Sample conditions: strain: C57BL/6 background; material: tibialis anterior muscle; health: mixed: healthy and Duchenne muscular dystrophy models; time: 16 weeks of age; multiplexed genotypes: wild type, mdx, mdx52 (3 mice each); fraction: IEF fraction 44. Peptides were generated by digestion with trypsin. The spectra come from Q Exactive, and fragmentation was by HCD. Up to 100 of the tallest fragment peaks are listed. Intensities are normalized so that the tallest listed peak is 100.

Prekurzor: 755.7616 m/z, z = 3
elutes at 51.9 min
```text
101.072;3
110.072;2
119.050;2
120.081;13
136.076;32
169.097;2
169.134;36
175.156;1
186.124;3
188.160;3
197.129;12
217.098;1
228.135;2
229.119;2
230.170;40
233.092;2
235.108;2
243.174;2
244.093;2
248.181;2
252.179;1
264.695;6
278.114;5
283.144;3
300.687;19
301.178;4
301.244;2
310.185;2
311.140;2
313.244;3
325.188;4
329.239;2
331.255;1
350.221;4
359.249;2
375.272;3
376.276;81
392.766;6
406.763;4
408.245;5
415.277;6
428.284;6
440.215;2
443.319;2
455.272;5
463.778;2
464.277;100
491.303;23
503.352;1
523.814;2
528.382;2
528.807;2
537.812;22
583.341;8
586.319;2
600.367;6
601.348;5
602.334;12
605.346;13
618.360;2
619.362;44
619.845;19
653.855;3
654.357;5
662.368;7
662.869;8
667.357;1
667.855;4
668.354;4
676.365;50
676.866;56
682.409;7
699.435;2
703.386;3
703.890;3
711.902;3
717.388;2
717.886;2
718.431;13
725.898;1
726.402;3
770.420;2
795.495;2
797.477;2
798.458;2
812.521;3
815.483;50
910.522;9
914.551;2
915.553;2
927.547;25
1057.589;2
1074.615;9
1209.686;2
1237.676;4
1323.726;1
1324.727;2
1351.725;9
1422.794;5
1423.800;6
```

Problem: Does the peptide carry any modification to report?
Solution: Yes, the peptide has a TMT 6/10/11-plex tag on the N-terminus and a TMT 6/10/11-plex tag on K15.

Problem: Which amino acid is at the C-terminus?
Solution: It is lysine (K).

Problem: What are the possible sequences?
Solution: [+229.1629]-VRDVLDFYNVPVQDK[+229.1629]
Probability: 0.99

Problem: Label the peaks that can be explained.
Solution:
376.276  y1
491.303  y2
619.362  y3
310.185  y3^2+
718.431  y4
815.483  y5
408.245  y5^2+
914.551  y6
329.239  b1
243.174  b2^2+
600.367  b3
300.687  b3^2+
699.435  b4
350.221  b4^2+
812.521  b5
406.763  b5^2+
927.547  b6
464.277  b6^2+
1074.615  b7
537.812  b7^2+
1237.676  b8
1351.725  b9
676.365  b9^2+
725.898  b10^2+
359.249  y1-NH3
601.348  y3-H2O
602.334  y3-NH3
301.178  y3-H2O^2+
797.477  y5-H2O
798.458  y5-NH3
583.341  b3-NH3
682.409  b4-NH3
795.495  b5-NH3
910.522  b6-NH3
455.272  b6-H2O^2+
1057.589  b7-NH3
528.807  b7-H2O^2+
667.357  b9-H2O^2+
667.855  b9-NH3^2+
717.388  b10-NH3^2+
301.244  a1
1209.686  a8
1323.726  a9
169.134  int. VP-CO
197.129  int. VP
228.135  int. VQ
229.119  int. LD
244.093  int. QD
278.114  int. YN
283.144  int. FY-CO
311.140  int. FY
325.188  int. PVQ
440.215  int. PVQD
101.072  immonium Q
120.081  immonium F
136.076  immonium Y
230.170  intact tag
668.354  b9-NH3^2+ isotope
676.866  b9^2+ isotope
717.886  b10-NH3^2+ isotope
915.553  y6 isotope
1324.727  a9 isotope

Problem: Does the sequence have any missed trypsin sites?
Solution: Yes: after R2 (1 in all).

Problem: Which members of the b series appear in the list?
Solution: b1, b2, b3, b4, b5, b6, b7, b8, b9 and b10.

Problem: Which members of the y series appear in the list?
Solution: y1, y2, y3, y4, y5 and y6.

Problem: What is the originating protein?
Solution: Large ribosomal subunit protein mL50 (Mrpl50, Q8VDT9), residues 124 to 138.